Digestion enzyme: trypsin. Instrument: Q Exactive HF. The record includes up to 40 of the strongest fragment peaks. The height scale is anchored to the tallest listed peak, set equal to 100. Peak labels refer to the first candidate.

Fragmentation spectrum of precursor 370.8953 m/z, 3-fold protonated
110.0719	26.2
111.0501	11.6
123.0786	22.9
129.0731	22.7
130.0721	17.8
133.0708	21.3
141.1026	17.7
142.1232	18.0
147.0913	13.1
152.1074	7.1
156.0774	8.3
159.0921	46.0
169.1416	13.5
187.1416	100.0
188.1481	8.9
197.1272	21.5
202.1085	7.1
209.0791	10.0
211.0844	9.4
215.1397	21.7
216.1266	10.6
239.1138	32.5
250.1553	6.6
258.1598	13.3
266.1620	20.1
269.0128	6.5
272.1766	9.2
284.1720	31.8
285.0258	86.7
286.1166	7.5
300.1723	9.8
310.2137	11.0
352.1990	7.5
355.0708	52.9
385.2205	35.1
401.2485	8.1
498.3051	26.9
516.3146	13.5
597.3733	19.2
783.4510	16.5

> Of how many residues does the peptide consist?
Residues: 9.

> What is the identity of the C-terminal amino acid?
Lysine, K.

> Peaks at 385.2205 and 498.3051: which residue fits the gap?
The peaks are 113.0846 apart, matching leucine or isoleucine (L/I) with residue mass 113.0841.

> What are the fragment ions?
y2+ (284.17) | y3+ (385.22) | y4+ (498.31) | y5+ (597.37) | y6+ (783.45) | b2+ (215.14) | y2-H2O+ (266.16) | b2-H2O+ (197.13) | b3-H2O+ (310.21) | internal TH (239.11) | internal IW-CO (272.18) | internal IW (300.17) | internal ITH (352.20) | Imm-H (110.07) | Imm-W (159.09)

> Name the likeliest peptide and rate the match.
{"LTIWVITHK": "99%"}

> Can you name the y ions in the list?
y2, y3, y4, y5 and y6.

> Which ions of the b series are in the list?
b2.